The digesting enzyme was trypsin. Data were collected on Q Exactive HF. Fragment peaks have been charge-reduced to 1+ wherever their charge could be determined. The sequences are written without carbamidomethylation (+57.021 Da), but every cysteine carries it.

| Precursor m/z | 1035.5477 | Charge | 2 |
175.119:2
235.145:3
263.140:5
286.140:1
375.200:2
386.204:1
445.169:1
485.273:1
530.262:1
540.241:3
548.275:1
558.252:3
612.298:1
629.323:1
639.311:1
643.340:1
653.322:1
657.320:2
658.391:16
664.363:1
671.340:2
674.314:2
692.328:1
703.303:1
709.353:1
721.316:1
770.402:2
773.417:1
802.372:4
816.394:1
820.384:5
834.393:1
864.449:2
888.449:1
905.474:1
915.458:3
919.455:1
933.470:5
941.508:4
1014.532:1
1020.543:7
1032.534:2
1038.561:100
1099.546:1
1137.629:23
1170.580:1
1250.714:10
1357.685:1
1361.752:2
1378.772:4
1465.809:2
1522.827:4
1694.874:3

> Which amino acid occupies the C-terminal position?
Arginine, symbol R.

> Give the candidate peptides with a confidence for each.
* VYLGDGSQIVPPADGLIAER, 99%

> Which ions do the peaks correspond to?
175.119  y1
235.145  a2
263.140  b2
286.140  LGD internal
375.200  y3
386.204  GSQI internal
530.262  b5-H2O
548.275  b5
658.391  y6
674.314  b7-H2O
692.328  b7
773.417  y7
802.372  b8-H2O
820.384  b8
905.474  a9
915.458  b9-H2O
933.470  b9
941.508  y9
1014.532  b10-H2O
1020.543  y10-H2O
1032.534  b10
1038.561  y10
1137.629  y11
1250.714  y12
1361.752  y13-NH3
1378.772  y13
1465.809  y14
1522.827  y15
1694.874  y17

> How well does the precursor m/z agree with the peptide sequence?
The mass error is +0.7 ppm, as the calculated m/z is 1035.5469.

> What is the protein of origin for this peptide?
Phosphomannomutase (SRIMR7_14780, A0ABY3Z1I0), residues 161 to 180.